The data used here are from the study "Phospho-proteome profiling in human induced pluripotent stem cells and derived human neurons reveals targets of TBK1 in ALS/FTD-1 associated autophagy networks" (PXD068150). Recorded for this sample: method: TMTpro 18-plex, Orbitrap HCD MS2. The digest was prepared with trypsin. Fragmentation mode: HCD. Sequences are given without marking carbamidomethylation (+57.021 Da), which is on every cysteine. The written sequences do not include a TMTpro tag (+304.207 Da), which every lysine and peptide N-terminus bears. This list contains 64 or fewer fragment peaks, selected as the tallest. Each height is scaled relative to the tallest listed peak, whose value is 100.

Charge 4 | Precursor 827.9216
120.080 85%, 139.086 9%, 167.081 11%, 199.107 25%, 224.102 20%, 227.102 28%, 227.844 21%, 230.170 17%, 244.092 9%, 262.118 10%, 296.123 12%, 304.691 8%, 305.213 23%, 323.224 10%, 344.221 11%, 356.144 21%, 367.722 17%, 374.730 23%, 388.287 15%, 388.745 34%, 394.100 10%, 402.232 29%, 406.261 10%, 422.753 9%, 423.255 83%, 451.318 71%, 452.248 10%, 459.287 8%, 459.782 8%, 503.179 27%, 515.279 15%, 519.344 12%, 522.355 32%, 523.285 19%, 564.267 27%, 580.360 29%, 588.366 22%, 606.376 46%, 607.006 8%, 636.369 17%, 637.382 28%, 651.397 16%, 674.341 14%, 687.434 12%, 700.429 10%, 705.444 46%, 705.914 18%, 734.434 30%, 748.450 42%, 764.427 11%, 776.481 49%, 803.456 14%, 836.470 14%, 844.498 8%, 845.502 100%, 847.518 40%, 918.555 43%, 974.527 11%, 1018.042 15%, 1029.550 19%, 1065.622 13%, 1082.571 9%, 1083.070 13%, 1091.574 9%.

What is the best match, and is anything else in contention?
M[Oxidation]AIQVDKFNFESFPES[Phospho]PGEK
Assignment confidence: 99%

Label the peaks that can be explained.
120.080 [Imm-F]; 451.318 [y1+]; 734.434 [y4+]; 402.232 [y5-H3PO4++]; 580.360 [y2+]; 637.382 [y3+]; 227.102 [internal PE]; 564.267 [y7++]; 199.107 [internal PE-CO]; 305.213 [whole tag]; 1029.550 [y7-H3PO4+]; 523.285 [b2+]; 705.914 [b7++]; 636.369 [b3+]; 367.722 [y4++]; 1018.042 [b12++]; 515.279 [y7-H3PO4++]; 836.470 [b9++]; 803.456 [y5-H3PO4+]; 1083.070 [b13-NH3++]; 974.527 [b11++]; 764.427 [b4+]; 452.248 [b1+]; 700.429 [b4-CH4SO+]; 394.100 [internal PES[Phospho]]; 262.118 [internal FN]; 1091.574 [b13++]; 1082.571 [b13-H2O++]; 459.287 [b2-CH4SO+]

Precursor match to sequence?
We calculate m/z 827.9237, so the error is -2.6 ppm.